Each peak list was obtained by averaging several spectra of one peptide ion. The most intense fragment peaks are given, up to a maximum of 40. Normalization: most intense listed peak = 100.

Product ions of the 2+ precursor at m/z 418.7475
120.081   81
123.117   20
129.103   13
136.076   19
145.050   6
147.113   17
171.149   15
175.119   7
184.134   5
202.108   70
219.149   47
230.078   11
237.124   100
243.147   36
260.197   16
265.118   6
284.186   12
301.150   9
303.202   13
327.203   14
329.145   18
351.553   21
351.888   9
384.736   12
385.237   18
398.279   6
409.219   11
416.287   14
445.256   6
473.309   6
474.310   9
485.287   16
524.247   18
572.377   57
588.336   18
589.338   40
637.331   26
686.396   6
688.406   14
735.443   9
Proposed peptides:
1. TYGVIGVK: very high
Calculated mass: 835.4804 Da; Cleavages seen: 5 of 7; Organism: Escherichia coli; Residues the ladder does not order: G3-V4, G6-V7
Annotation: 147.113 y1 | 303.202 y3 | 416.287 y4 | 572.377 y6 | 735.443 y7 | 265.118 b2 | 129.103 y1-H2O | 398.279 y4-H2O | 237.124 a2 | 327.203 internal GVIG | 136.076 immonium Y

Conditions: The origin of the sample is Escherichia coli. Fragmentation was carried out by HCD.